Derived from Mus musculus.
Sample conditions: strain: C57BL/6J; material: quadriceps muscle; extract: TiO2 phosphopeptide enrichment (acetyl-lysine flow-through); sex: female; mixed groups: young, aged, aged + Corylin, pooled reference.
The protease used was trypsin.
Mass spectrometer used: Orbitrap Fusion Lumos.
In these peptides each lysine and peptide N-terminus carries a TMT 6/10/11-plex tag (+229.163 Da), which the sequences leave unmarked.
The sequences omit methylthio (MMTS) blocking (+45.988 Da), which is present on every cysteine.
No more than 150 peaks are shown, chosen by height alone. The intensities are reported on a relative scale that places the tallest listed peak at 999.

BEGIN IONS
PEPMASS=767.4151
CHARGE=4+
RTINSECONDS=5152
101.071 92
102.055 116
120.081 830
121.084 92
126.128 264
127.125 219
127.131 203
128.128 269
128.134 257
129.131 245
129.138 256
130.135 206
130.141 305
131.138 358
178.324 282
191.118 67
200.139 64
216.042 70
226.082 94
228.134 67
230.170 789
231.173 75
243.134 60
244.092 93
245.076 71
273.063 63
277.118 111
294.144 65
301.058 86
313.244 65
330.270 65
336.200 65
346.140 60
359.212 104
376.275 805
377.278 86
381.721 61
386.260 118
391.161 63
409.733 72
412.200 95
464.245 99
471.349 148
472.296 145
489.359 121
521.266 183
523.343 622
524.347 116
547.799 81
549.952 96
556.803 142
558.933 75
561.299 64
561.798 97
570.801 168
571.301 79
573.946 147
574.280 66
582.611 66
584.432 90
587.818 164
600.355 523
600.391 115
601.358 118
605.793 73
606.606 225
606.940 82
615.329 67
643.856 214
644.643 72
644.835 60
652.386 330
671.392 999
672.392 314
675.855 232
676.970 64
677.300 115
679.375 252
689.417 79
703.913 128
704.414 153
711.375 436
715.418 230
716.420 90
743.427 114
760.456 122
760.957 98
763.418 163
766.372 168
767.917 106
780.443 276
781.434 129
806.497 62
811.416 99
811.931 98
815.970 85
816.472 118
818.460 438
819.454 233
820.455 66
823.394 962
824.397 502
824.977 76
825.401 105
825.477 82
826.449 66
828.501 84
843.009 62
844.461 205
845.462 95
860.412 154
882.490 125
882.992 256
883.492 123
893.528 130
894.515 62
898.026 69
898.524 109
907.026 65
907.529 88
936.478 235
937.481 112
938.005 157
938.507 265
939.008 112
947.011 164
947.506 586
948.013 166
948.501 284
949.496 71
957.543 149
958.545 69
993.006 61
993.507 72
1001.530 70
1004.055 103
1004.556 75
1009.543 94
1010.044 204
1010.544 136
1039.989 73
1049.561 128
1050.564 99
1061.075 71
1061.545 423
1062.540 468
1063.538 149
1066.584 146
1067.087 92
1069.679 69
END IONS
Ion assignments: 101.071 -> Imm-Q; 102.055 -> Imm-E; 120.081 -> Imm-F; 121.084 -> Imm-F isotope; 126.128 -> reporter ion; 127.125 -> reporter ion; 127.131 -> reporter ion; 128.128 -> reporter ion; 128.134 -> reporter ion; 129.131 -> reporter ion; 129.138 -> reporter ion; 130.135 -> reporter ion; 130.141 -> reporter ion; 131.138 -> reporter ion; 200.139 -> internal-NI-CO; 216.042 -> Imm-Y(ph); 226.082 -> internal-EN-H2O; 228.134 -> internal-NI; 230.170 -> whole tag; 231.173 -> whole tag isotope; 243.134 -> internal-IE; 244.092 -> internal-EN; 245.076 -> internal-ED; 273.063 -> internal-GY(+79.97)-CO; 277.118 -> internal-FE; 301.058 -> internal-GY(+79.97); 359.212 -> b1; 376.275 -> y1; 377.278 -> y1 isotope; 391.161 -> internal-FEN; 412.200 -> y4++; 471.349 -> internal-IK; 472.296 -> b2; 523.343 -> y2; 524.347 -> y2 isotope; 584.432 -> internal-IKL; 600.355 -> b3; 600.391 -> internal-EIK; 601.358 -> b3 isotope; 671.392 -> b4; 672.392 -> b4 isotope; 703.913 -> y7++; 704.414 -> y7++ isotope; 715.418 -> internal-DEIK; 716.420 -> internal-DEIK isotope; 760.456 -> y8++; 760.957 -> y8++ isotope; 815.970 -> y9-H2O++; 816.472 -> y9-H2O++ isotope; 818.460 -> b5; 823.394 -> y4; 824.397 -> y4 isotope; 824.977 -> y9++; 825.401 -> y4 2nd isotope; 825.477 -> y9++ isotope; 882.490 -> y10++; 882.992 -> y10++ isotope; 883.492 -> y10++ 2nd isotope; 936.478 -> y5; 937.481 -> y5 isotope; 938.005 -> y11-H2O++; 938.507 -> y11-NH3++; 939.008 -> y11-NH3++ isotope; 947.011 -> y11++; 947.506 -> b6; 1009.543 -> b13++; 1010.044 -> b13++ isotope; 1010.544 -> b13++ 2nd isotope; 1049.561 -> y6; 1050.564 -> y6 isotope; 1061.545 -> b7; 1062.540 -> b7 isotope; 1063.538 -> b7 2nd isotope
Suggested sequence: ELQAFENIEDEIKLIGY(+79.97)FK, 99%
PTMs: phosphorylation on Y17
Mass error: -0.7 ppm
Intensity explained: 65%
Bond coverage: 17 of 18
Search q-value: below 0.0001
Protein match: Calsequestrin-1 (Casq1, O09165)
Residues: 169-187
Species: Mus musculus
Order not shown by the fragments: G16-Y17